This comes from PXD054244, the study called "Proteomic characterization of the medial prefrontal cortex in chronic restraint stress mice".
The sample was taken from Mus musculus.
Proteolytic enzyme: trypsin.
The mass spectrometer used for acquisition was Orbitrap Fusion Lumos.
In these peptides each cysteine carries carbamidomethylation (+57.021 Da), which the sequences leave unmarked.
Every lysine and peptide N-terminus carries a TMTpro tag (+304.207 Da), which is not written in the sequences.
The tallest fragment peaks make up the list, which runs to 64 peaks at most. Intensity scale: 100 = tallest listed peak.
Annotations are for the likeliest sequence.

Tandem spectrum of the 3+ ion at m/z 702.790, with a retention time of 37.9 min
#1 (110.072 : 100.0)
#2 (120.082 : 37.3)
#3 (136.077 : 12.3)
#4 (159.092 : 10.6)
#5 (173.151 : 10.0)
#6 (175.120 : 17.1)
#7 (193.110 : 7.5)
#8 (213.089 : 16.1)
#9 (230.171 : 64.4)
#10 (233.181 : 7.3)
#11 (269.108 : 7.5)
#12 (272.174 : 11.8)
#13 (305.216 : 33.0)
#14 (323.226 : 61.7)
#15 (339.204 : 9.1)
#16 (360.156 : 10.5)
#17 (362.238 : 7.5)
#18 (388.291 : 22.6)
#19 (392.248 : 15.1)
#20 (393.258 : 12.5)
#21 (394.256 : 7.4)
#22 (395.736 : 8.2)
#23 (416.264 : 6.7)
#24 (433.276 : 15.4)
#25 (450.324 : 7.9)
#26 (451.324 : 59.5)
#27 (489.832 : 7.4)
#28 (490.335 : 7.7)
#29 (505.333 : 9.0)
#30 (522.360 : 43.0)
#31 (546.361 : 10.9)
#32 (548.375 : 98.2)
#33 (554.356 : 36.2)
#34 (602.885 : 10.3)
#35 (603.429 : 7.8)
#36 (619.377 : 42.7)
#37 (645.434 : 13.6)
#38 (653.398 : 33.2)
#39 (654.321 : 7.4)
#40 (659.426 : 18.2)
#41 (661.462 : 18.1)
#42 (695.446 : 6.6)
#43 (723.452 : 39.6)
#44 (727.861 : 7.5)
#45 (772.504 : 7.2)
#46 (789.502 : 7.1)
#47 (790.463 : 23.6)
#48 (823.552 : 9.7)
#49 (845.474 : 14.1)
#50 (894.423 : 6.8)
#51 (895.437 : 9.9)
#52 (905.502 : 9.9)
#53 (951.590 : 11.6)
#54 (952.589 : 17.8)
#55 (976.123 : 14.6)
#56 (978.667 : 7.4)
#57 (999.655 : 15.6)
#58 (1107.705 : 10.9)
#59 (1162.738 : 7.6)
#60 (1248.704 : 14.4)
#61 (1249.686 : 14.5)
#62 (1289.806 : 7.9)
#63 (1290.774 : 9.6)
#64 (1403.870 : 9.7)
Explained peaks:
451.324  y1 +K
548.375  y2 +P
661.462  y3 +L
999.655  y6 +PIQ
362.238  b1 +G
433.276  b2 +A
546.361  b3 +L
978.667  b4 +K
489.832  b4^2+
1107.705  b5 +E
554.356  b5^2+
602.885  b6^2+ +P
659.426  b7^2+ +I
723.452  b8^2+ +Q
772.504  y4-17
339.204  PIQ internal
305.216  intact tag
490.335  b4^2+ M+1
Peptide candidates:
- GALKEPIQLPK (confidence 0.99)
Mods: only the fixed ones
Matched intensity: 34%
Bond coverage: 10 of 10
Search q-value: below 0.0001
From protein: Kalirin (Kalrn, A2CG49)
Location: 1561-1571
Protein's organism: Mus musculus
Order not shown by the fragments: none